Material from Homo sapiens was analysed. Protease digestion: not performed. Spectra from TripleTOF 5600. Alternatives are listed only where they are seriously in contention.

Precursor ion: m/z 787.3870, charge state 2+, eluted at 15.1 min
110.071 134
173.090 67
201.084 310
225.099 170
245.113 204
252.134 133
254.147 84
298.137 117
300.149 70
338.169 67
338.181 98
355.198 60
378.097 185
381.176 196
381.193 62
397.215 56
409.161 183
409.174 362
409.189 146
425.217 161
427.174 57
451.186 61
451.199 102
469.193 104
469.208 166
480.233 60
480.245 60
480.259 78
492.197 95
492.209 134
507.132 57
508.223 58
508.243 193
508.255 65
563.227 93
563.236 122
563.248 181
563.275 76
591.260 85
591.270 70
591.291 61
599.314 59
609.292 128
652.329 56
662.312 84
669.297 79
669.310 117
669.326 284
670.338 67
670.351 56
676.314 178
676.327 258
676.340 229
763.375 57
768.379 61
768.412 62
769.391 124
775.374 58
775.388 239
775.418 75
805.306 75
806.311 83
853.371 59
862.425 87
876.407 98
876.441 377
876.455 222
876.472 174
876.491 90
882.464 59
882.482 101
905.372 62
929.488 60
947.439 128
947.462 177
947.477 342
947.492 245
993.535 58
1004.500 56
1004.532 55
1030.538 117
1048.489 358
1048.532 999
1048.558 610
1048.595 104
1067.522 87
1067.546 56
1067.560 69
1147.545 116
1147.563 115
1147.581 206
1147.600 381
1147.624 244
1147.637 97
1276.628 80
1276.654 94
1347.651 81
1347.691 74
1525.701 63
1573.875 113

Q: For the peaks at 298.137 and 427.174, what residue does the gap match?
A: The peaks are 129.037 apart, matching glutamate (E) with residue mass 129.043.

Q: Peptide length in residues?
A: Peptide length = 15 residues.

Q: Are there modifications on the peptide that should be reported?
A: None.

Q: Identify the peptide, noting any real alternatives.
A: EPAEVTATVLASRDD
P(correct): 99%

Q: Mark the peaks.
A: 1048.53 (y10); 1147.60 (y11); 876.44 (y8); 409.17 (b4-H2O); 947.48 (y9); 676.33 (y6); 775.39 (y7); 508.24 (b5-H2O); 492.21 (y4); 609.29 (b6-H2O); 563.24 (y5); 298.14 (b3); 1276.63 (y12); 1347.69 (y13); 993.54 (b10-H2O); 427.17 (b4)

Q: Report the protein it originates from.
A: Intercellular adhesion molecule 3 (ICAM3, P32942), residues 169 to 183.

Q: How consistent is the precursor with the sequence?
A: The calculated m/z equals 787.3888; accordingly, the error equals -2.3 ppm.